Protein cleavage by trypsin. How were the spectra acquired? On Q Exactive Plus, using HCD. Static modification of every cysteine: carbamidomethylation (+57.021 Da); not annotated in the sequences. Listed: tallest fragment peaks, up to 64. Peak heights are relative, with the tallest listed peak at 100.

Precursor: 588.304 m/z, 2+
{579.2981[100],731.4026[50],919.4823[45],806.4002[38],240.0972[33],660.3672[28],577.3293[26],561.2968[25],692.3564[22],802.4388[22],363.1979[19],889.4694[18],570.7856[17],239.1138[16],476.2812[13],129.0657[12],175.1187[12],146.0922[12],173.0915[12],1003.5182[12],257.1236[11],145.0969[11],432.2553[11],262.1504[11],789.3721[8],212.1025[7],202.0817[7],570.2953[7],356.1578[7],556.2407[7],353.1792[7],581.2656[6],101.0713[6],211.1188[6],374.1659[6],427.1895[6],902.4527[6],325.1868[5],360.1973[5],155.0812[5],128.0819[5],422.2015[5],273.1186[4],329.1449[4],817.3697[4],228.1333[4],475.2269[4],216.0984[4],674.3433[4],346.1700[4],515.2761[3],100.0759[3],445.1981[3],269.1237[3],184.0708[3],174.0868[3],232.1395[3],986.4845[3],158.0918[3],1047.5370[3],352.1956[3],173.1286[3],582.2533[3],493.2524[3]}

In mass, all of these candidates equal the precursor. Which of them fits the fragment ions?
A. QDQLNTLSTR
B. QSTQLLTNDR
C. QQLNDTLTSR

The answer is QQLNDTLTSR, option C. Ion matches (b and y): 5 for A, 5 for B and 10 for C.

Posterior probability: 99%
Matched peaks:
- 175.12: y1
- 262.15: y2
- 363.20: y3
- 476.28: y4
- 577.33: y5
- 692.36: y6
- 806.40: y7
- 919.48: y8
- 1047.54: y9
- 257.12: b2
- 158.09: y1-NH3
- 346.17: y3-NH3
- 674.34: y6-H2O
- 789.37: y7-NH3
- 902.45: y8-NH3
- 239.11: b2-H2O
- 240.10: b2-NH3
- 352.20: b3-H2O
- 353.18: b3-NH3
- 581.27: b5-H2O
- 582.25: b5-NH3
- 101.07: a1
- 579.30: p-H2O^2+
- 228.13: int. LN